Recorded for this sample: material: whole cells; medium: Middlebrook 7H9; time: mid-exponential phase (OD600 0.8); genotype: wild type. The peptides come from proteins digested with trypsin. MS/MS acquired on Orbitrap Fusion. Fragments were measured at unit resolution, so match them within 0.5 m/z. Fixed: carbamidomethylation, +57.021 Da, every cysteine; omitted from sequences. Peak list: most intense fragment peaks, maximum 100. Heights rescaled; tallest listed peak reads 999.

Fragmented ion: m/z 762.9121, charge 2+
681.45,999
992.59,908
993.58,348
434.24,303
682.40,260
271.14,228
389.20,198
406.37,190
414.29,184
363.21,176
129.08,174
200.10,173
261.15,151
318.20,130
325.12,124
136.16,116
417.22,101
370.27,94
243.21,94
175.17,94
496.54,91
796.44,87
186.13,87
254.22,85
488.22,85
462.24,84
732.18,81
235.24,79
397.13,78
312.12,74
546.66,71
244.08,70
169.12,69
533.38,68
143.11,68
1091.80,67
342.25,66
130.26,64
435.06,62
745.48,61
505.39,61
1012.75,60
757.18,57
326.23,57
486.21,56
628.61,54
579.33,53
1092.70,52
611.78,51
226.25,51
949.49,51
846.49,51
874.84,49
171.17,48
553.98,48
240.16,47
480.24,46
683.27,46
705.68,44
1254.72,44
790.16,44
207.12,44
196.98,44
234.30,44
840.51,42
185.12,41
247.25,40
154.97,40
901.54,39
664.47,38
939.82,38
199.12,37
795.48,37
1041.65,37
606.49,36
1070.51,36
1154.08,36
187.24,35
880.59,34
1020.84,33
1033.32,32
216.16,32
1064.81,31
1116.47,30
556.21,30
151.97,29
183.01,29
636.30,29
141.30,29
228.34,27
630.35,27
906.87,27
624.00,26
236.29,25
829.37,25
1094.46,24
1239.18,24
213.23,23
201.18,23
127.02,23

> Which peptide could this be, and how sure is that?
AGAAYVPVDPAVPAAR
Estimated probability: 99%

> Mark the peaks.
175.17  y1
414.29  y4
681.45  y7
796.44  y8
992.59  y10
1254.72  y12
129.08  b2
200.10  b3
271.14  b4
434.24  b5
533.38  b6
630.35  b7
664.47  y7-NH3
417.22  b5-NH3
243.21  a4
406.37  a5
505.39  a6
136.16  immonium Y
435.06  b5 iso1
682.40  y7 iso1
993.58  y10 iso1

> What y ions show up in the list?
y1, y4, y7, y8, y10 and y12.

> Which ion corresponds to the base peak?
The ion y7 gives the peak at m/z 681.45; it corresponds to the last 7 residues (PAVPAAR), charge 1+.